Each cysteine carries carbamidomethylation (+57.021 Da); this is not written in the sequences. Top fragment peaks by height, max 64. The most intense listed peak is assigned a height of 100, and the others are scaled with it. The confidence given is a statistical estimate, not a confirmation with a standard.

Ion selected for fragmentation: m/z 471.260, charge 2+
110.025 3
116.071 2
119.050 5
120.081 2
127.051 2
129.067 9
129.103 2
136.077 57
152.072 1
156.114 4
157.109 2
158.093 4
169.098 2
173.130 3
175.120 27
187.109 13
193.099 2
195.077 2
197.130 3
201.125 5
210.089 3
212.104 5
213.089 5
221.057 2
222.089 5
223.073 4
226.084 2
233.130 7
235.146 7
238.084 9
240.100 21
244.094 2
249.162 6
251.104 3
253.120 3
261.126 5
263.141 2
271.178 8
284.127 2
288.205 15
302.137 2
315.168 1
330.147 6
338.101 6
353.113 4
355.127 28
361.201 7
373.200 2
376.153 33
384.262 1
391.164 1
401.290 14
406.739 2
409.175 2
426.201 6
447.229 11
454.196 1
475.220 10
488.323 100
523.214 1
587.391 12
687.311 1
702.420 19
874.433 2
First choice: (pyro)-QQDVSLLR
How sure: 0.99
Could also be: none
Bonds covered: 6 of 7
From protein: Enolase-phosphatase E1 (ENOPH1, Q9UHY7)
Taxon: Homo sapiens
Precursor neutral mass: 940.505 Da
Peaks accounted for:
* 175.120 = y_1
* 288.205 = y_2
* 401.290 = y_3
* 488.323 = y_4
* 587.391 = y_5
* 702.420 = y_6
* 240.100 = b_2
* 355.127 = b_3
* 454.196 = b_4
* 157.109 = y_1-H2O
* 158.093 = y_1-NH3
* 271.178 = y_2-NH3
* 384.262 = y_3-NH3
* 406.739 = y_7-H2O++
* 222.089 = b_2-H2O
* 223.073 = b_2-NH3
* 338.101 = b_3-NH3
* 523.214 = b_5-H2O
* 212.104 = a_2
* 426.201 = a_4
* 169.098 = internal VS-H2O
* 173.130 = internal SL-CO
* 187.109 = internal VS
* 201.125 = internal SL
* 244.094 = internal QD
* 284.127 = internal DVS-H2O
* 302.137 = internal DVS

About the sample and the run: Organism: Homo sapiens. MS/MS fragmentation: HCD.